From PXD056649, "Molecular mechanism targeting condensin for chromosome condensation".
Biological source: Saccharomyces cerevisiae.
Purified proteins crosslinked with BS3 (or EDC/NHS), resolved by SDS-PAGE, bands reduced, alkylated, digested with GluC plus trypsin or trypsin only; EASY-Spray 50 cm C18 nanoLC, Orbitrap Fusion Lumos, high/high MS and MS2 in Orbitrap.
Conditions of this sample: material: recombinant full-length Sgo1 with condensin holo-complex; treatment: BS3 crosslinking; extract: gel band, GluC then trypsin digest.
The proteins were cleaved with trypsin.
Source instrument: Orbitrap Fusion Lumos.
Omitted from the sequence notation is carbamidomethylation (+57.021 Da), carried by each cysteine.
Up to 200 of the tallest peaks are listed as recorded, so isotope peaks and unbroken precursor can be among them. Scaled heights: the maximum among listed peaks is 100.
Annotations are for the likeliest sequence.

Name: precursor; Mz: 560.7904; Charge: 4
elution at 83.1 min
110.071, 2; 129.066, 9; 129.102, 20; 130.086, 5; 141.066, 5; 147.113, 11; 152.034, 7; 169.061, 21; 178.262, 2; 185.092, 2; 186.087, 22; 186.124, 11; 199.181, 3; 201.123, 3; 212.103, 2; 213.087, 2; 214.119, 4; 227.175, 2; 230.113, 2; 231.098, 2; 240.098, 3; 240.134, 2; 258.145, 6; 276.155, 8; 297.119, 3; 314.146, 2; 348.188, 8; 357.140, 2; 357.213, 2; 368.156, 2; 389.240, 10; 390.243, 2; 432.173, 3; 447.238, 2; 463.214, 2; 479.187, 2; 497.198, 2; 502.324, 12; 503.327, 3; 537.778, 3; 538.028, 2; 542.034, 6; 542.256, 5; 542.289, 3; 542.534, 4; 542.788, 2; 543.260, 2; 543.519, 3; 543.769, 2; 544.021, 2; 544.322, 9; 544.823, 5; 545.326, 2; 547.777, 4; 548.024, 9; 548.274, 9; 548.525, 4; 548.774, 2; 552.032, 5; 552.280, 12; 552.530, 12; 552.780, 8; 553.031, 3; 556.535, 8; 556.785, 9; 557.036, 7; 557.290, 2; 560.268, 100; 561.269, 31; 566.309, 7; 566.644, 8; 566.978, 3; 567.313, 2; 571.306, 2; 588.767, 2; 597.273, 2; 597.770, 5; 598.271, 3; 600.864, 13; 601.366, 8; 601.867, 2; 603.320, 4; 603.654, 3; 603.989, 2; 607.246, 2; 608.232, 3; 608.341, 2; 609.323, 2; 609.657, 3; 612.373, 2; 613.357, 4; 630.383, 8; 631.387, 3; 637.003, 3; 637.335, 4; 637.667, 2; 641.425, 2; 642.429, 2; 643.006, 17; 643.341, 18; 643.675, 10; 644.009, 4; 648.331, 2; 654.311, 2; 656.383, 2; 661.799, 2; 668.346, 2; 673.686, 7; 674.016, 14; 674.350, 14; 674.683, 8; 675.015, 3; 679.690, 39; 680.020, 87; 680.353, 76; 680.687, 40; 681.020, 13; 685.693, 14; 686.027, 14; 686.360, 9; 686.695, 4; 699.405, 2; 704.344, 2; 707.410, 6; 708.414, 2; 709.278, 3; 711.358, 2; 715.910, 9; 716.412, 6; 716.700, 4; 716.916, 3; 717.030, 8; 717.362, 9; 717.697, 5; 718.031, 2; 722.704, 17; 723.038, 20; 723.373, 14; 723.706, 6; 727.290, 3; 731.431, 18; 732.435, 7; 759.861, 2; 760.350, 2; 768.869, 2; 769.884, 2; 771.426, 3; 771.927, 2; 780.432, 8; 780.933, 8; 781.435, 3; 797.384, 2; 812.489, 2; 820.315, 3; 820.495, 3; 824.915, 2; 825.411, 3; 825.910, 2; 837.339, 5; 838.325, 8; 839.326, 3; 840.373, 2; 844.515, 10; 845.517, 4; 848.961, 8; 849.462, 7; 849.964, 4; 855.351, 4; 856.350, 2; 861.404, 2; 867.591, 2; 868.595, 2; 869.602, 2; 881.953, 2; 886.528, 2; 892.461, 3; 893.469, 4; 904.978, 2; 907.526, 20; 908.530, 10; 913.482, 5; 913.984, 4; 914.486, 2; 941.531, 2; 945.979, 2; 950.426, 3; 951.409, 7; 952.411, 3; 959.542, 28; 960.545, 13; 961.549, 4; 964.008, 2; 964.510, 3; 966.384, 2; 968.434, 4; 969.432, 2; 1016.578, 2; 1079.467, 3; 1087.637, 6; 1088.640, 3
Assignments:
y1 +K 147.113
y2 +E 276.155
y3 +L 389.240
y4 +L 502.324
y5 +Q 630.383
y6 +T 731.431
y7 +L 844.515
y8 +D 959.542
y9 +K 1087.637
y9++ 544.322
y10++ +I 600.864
y12++ +TE 715.910
y13++ +E 780.432
y14++ +H 848.961
y14+++ 566.309
y15++ +E 913.482
y15+++ 609.323
y16++ +T 964.008
y16+++ 643.006
y17+++ +Q 685.693
b2 +GQ 186.087
b3 +Q 314.146
y1-H2O 129.102
y1-NH3 130.086
y2-H2O 258.145
y5-H2O 612.373
y5-NH3 613.357
y6-H2O++ 357.213
y8-H2O 941.531
y11-H2O++ 656.383
y13-H2O++ 771.426
b2-NH3 169.061
b3-NH3 297.119
b15-NH3++ 861.404
parent-NH3++++ 556.535
internal TEH 368.156
internal TEHE 497.198
immonium H 110.071
y3 iso1 390.243
y4 iso1 503.327
y9++ iso1 544.823
y9++ iso2 545.326
parent-NH3++++ iso1 556.785
parent-NH3++++ iso2 557.036
parent-NH3++++ iso3 557.290
y14+++ iso1 566.644
y14+++ iso2 566.978
y14+++ iso3 567.313
y10++ iso1 601.366
y10++ iso2 601.867
y15+++ iso1 609.657
y5 iso1 631.387
y16+++ iso1 643.341
y16+++ iso2 643.675
y16+++ iso3 644.009
y17+++ iso1 686.027
y17+++ iso2 686.360
y17+++ iso3 686.695
y12++ iso1 716.412
y12++ iso2 716.916
y6 iso1 732.435
y13-H2O++ iso1 771.927
y13++ iso1 780.933
y13++ iso2 781.435
y7 iso1 845.517
y14++ iso1 849.462
y14++ iso2 849.964
y15++ iso1 913.984
y15++ iso2 914.486
y8 iso1 960.545
y8 iso2 961.549
y16++ iso1 964.510
y9 iso1 1088.640
Suggested sequence: GQQTEHETEIKDLTQLLEK 99%
Modified residues: none
Intensity explained: 36%
Cleavages seen: 16 of 18
From protein: Structural maintenance of chromosomes protein 4 (SMC4, Q12267)
Precursor neutral mass: 2239.132 Da